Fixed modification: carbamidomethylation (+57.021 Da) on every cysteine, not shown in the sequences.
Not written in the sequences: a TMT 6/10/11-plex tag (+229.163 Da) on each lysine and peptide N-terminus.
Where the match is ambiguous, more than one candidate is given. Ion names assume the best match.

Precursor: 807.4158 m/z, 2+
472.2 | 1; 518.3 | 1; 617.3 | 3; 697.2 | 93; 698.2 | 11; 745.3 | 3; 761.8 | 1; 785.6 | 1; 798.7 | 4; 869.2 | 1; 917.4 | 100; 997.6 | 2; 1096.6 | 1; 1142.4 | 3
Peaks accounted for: 472.2 y4; 697.2 y6 +PQ; 1096.6 y10; 518.3 b2 +CQ; 617.3 b3 +V; 745.3 b4 +Q; 917.4 b6 +GD; 1142.4 b8 +PQ; 698.2 y6 M+1
Candidates:
* CQVQGDPQPTVR - fairly confident, 90%
Modifications: only the fixed ones
Calculated monoisotopic mass: 1612.8194 Da
Precursor mass error: -1.5 ppm
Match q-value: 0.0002
Species: Mus musculus
Measured neutral mass: 1612.817 Da

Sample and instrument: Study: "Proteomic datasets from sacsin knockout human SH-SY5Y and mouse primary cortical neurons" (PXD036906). The analysed material came from Mus musculus. Proteins were subjected to digestion with trypsin. Fragmentation was carried out by CID. Fragment tolerance: 0.5 m/z.